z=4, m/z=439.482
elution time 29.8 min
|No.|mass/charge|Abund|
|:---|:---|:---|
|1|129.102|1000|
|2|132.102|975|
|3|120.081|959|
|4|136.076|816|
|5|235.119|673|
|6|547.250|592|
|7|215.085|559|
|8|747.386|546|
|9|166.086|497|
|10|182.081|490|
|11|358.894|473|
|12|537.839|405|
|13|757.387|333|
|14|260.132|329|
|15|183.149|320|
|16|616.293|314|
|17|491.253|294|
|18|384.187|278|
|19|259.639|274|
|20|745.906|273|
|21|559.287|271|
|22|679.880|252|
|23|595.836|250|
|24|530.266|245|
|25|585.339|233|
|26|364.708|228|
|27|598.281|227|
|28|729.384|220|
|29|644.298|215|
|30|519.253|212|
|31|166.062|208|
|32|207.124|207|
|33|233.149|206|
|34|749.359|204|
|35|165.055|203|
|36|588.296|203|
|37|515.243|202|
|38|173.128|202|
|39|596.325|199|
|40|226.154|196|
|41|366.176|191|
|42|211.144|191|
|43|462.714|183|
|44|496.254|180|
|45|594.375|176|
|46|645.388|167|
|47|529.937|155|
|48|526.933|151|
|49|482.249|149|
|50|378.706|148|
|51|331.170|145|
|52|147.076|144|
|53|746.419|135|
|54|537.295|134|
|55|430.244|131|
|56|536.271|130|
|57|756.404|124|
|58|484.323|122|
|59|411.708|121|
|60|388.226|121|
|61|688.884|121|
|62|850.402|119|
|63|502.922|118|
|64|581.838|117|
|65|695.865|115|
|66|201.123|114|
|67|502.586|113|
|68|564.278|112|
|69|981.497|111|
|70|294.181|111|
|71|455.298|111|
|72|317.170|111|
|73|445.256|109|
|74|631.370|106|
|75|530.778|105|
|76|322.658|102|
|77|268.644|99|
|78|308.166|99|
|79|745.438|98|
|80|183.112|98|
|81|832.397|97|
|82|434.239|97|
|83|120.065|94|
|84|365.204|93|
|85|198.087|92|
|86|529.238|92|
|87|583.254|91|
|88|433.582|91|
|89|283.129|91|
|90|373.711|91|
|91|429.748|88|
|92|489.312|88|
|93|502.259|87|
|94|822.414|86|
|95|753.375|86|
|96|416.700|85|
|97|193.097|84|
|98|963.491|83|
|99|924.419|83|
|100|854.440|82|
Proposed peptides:
1) QSKGYPLPHPKSSDTL	90%
Modifications: none
Chemical formula: C78H123N21O25
Calculated mass: 1753.8999 Da
Organism: Homo sapiens
Residues the ladder does not order: Q1-Y5, P8-H9, P10-D14
Labelled peaks: 132.102 = y1 | 233.149 = y2 | 747.386 = y7 | 981.497 = y9 | 491.253 = y9++ | 596.325 = y11++ | 564.278 = b5 | 331.170 = b6++ | 729.384 = y7-H2O | 963.491 = y9-H2O | 482.249 = y9-H2O++ | 198.087 = b2-H2O | 384.187 = b4-NH3 | 547.250 = b5-NH3 | 644.298 = b6-NH3 | 322.658 = b6-NH3++ | 756.404 = b7-H2O | 757.387 = b7-NH3 | 378.706 = b7-H2O++ | 854.440 = b8-NH3 | 496.254 = b9-NH3++ | 695.865 = b13-NH3++ | 753.375 = b14-NH3++ | 445.256 = PLPH internal | 515.243 = PKSSD internal | 616.293 = PKSSDT internal | 136.076 = imm(Y)

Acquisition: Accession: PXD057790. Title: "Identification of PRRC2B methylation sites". Sample source (organism): Homo sapiens. Recorded for this sample: strain: HEK 293T; extract: chymotrypsin digest. Proteins were proteolysed with chymotrypsin. Peptides were fragmented with HCD and the spectra were recorded on Q Exactive.